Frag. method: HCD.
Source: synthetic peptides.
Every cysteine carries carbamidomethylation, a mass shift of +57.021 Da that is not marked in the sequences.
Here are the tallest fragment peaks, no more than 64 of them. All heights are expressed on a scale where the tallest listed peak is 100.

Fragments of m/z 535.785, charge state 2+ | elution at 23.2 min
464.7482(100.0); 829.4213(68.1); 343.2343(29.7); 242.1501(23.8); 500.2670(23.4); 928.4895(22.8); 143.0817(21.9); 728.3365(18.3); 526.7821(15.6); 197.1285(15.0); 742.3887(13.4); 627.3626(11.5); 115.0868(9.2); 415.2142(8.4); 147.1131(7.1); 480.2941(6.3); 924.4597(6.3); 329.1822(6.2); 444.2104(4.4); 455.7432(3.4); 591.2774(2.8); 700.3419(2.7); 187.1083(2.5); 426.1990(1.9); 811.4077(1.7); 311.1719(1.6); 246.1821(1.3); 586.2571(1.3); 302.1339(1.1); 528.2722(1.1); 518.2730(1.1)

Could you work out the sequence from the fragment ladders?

Given a precursor m/z of 535.785 and a charge of 2+, the neutral mass equals 1069.555 Da.

Starting from water plus a proton (19.018), the y series reads from the C-terminus:
y1 147.1131: +128.0953 = K
y2 246.1821: +99.0690 = V
y3 343.2343: +97.0522 = P
y4 480.2941: +137.0598 = H
y5 627.3626: +147.0685 = F
y6 742.3887: +115.0261 = D
y7 829.4213: +87.0326 = S
y8 928.4895: +99.0682 = V
Last y ion to whole peptide (MH+): 142.07 = a gap consistent with A + A

With a proton (1.007) as the starting point, the b ladder from the N-terminus reads:
b2 143.0817: +142.0744 = a gap consistent with A + A
b3 242.1501: +99.0684 = V
b4 329.1822: +87.0321 = S
b5 444.2104: +115.0282 = D
b6 591.2774: +147.0670 = F
b7 728.3365: +137.0591 = H
b9 924.4597: +196.1232 = a gap that could be P + V
Gap from the last b ion to MH+ - H2O: 128.09 = K

What the steps support is (142.0744 Da)VSDFHPVK; they leave the rest open.

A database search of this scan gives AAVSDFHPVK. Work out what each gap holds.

142.0744 Da is AA, whose residues add up to 142.074.
The whole peptide comes to 1069.556 Da, against 1069.555 measured.

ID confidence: 99%
What each peak is: 147.1131: y1, 246.1821: y2, 343.2343: y3, 480.2941: y4, 627.3626: y5, 742.3887: y6, 829.4213: y7, 415.2142: y7^2, 928.4895: y8, 464.7482: y8^2, 500.2670: y9^2, 143.0817: b2, 242.1501: b3, 329.1822: b4, 444.2104: b5, 591.2774: b6, 728.3365: b7, 924.4597: b9, 811.4077: y7-H2O, 455.7432: y8-H2O^2, 311.1719: b4-H2O, 426.1990: b5-H2O, 115.0868: a2, 700.3419: a7, 526.7821: p-H2O^2, 187.1083: int VS, 197.1285: int PV, 302.1339: int VSD